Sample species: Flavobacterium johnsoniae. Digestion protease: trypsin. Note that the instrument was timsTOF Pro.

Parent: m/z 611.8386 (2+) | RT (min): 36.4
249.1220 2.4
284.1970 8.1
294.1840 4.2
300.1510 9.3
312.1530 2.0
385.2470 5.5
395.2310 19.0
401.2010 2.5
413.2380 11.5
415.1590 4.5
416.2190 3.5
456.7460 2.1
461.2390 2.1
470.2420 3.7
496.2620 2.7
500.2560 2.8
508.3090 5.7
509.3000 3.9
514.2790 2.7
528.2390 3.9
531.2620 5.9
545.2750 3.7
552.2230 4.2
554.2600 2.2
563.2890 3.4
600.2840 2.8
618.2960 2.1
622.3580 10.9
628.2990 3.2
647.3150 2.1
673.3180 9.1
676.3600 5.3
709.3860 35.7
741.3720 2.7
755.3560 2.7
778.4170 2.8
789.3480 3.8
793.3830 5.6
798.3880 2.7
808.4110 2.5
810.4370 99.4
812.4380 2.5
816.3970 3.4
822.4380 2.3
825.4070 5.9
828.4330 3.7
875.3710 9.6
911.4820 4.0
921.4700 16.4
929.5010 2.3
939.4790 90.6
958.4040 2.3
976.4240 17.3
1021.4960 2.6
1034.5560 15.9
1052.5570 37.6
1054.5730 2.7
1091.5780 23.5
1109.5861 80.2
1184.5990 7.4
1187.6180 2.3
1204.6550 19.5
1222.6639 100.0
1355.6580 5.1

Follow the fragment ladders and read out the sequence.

The 2+ precursor ion, m/z 611.8386, has neutral mass 1221.663 Da.

y series, read from the C-terminus, beginning at water plus a proton (19.018):
y2 294.1840: +275.1662 = perhaps F + K (order unknown)
y3 395.2310: +101.0470 = T
y4 508.3090: +113.0780 = L/I
y5 622.3580: +114.0490 = N
y6 709.3860: +87.0280 = S
y7 810.4370: +101.0510 = T
y8 939.4790: +129.0420 = E
y9 1052.5570: +113.0780 = L/I
y10 1109.5861: +57.0291 = G
Final y -> MH+: 113.08 = L/I

Reading the b ions from the N-terminus, with a proton (1.007) as the start:
b ion 284.1970: +283.1897 = a stretch that the mass alone does not identify
b ion 413.2380: +129.0410 = E
b ion 514.2790: +101.0410 = T
b ion 828.4330: +314.1540 = perhaps Q + W (order unknown)
How far from the last b ion to MH+ minus water? 376.23 = a stretch that the mass alone does not identify

Together the steps give LGLETSNLT<275.1662>, with each open stretch written as its mass. Leu and Ile weigh the same, so both are written L.

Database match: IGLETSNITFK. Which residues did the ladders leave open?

- FK: calculated 275.163, observed 275.1662
Its calculated mass is 1221.661 Da, and the precursor gives 1221.663.

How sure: 99%
What each peak is: internal TF (249.1220), b3 (284.1970), y2 (294.1840), a4 (385.2470), y3 (395.2310), internal GLET (401.2010), b4 (413.2380), y8-H2O^2 (461.2390), y8^2 (470.2420), y4 (508.3090), b5 (514.2790), y5 (622.3580), y6 (709.3860), y7 (810.4370), b8 (828.4330), b9-H2O (911.4820), y8-H2O (921.4700), b9 (929.5010), y8 (939.4790), y9-H2O (1034.5560), y9 (1052.5570), y10-H2O (1091.5780), y10 (1109.5861), parent (1222.6639)